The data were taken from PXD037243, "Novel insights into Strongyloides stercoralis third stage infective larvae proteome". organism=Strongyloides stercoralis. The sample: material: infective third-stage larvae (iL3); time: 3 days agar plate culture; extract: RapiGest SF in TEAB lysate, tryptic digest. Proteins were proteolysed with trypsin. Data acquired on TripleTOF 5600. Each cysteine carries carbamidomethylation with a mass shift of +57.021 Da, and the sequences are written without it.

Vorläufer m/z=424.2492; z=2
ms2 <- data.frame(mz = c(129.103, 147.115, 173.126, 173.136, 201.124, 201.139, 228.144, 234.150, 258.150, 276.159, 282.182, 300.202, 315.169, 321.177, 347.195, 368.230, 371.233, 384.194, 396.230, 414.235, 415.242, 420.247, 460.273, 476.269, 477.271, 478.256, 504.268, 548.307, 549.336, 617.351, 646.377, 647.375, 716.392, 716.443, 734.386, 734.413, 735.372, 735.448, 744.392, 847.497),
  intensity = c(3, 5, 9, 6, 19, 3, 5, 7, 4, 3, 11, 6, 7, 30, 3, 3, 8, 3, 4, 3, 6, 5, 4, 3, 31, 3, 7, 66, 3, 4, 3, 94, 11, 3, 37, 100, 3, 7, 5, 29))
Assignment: ISVAGVSSK (confidence 99%)
Calculated mass: 846.4811 Da
Error: +3.3 ppm
Bond coverage: 8 of 8
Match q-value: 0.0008
Residues the ladder does not order: none
Identified fragments:
ion	m/z
y1-H2O	129.10
y1	147.12
a2	173.13
b2	201.12
y2	234.15
b3-H2O	282.18
internal-SVAG	315.17
y3	321.18
b4	371.23
precursor-H2O++	415.24
y4	420.25
y5	477.27
y6	548.31
y7	647.38
y8-H2O	716.39
y8	734.41
precursor	847.50